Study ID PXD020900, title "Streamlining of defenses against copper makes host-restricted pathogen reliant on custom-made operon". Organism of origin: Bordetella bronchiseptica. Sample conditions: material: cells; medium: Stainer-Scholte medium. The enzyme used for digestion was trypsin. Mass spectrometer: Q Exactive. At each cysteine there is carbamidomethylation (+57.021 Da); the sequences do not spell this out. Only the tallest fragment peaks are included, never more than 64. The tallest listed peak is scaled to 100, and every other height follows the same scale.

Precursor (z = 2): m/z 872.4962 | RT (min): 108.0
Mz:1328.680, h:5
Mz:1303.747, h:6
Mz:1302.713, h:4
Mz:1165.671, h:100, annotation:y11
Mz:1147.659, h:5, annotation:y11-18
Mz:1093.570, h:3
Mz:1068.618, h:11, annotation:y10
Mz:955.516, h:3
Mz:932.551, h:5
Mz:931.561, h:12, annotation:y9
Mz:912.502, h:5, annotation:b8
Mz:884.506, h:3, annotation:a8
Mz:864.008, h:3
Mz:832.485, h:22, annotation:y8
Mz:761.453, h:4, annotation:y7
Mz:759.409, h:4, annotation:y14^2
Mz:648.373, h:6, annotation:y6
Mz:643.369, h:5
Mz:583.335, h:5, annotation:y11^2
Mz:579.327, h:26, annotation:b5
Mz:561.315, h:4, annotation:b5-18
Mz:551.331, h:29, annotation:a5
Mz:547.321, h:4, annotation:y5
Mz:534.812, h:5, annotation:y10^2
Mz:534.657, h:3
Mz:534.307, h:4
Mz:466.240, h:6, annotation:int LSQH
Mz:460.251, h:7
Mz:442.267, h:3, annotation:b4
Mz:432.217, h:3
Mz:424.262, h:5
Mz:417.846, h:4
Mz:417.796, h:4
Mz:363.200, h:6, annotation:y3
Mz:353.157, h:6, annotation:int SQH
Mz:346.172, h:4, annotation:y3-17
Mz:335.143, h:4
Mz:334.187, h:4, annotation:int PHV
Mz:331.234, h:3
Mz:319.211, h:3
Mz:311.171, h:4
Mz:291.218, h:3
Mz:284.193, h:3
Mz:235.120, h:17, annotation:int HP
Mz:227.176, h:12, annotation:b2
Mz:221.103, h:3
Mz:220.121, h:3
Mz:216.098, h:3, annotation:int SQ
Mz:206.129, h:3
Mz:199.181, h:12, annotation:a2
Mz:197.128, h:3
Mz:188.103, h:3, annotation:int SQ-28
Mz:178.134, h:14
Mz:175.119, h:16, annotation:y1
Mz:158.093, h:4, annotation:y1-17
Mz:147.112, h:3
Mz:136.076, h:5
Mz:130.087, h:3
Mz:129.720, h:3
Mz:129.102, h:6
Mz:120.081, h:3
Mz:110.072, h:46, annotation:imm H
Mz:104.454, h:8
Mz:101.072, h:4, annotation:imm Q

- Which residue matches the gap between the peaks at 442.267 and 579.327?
  Observed difference: 137.060. Matching residue: histidine (H). Residue mass: 137.059.

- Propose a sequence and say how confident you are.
  LLSQHPHVALTAITSR (confidence 0.99)

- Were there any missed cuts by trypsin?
  No site was missed.

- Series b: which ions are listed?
  b2, b4, b5 and b8.

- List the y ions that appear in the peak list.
  y1, y3, y5, y6, y7, y8, y9, y10, y11 and y14.